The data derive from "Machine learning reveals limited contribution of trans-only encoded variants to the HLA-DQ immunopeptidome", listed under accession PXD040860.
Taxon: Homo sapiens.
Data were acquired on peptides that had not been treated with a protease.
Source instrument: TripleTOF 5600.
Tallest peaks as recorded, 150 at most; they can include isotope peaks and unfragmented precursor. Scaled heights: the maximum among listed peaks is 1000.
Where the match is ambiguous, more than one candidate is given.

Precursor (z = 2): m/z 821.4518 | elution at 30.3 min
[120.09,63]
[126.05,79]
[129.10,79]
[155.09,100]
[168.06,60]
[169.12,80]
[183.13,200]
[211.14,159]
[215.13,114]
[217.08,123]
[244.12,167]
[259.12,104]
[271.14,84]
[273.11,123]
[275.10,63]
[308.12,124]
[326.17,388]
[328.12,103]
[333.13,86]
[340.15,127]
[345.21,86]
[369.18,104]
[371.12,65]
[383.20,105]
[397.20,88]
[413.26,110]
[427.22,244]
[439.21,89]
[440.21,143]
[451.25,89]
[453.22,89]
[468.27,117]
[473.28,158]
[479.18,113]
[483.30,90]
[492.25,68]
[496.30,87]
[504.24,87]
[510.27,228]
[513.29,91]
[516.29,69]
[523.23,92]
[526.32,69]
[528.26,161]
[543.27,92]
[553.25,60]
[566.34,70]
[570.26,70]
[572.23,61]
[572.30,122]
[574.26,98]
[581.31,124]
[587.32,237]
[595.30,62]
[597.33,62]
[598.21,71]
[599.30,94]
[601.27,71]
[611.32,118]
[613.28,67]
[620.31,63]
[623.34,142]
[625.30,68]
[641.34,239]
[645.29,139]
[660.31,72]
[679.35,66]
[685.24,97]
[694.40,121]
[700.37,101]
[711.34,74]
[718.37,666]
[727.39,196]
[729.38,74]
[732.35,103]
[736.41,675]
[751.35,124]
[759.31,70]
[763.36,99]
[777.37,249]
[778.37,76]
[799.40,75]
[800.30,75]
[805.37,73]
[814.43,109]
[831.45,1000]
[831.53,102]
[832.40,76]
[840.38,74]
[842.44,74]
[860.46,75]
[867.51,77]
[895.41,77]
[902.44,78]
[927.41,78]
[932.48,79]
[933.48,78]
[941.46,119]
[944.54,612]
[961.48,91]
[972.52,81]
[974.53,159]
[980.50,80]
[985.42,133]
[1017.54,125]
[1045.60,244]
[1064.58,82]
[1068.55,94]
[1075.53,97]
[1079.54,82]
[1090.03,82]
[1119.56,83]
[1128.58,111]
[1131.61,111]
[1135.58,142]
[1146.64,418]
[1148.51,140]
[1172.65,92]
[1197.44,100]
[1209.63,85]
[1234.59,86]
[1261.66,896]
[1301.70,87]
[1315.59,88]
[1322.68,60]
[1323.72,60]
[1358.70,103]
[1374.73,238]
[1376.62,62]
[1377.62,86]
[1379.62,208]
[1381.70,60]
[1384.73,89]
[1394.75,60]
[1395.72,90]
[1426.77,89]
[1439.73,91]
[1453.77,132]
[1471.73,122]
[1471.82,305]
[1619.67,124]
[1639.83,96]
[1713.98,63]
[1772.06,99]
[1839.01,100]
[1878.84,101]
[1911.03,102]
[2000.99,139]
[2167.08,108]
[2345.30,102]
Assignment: AVPIDTTIIMNGRQI
Confidence: 0.99
Mods: none
Molecular formula: C71H124N20O22S
Theoretical neutral mass: 1640.8920 Da
Precursor error: -1.8 ppm
Share of listed intensity explained: 34%
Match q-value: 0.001
From protein: Disintegrin and metalloproteinase domain-containing protein 19 (ADAM19, Q9H013)
Protein positions: 589-603
Taxon: Homo sapiens
Peaks accounted for: 326.17 -> internal-PID, 427.22 -> internal-PIDT, 473.28 -> y4, 587.32 -> y5, 597.33 -> b6, 679.35 -> y12-NH3²⁺, 718.37 -> y6, 727.39 -> y13-H2O²⁺, 736.41 -> y13²⁺, 814.43 -> y7-NH3, 831.45 -> y7, 944.54 -> y8, 1045.60 -> y9, 1146.64 -> y10, 1209.63 -> b12-NH3, 1261.66 -> y11, 1374.73 -> y12, 1453.77 -> y13-H2O, 1471.82 -> y13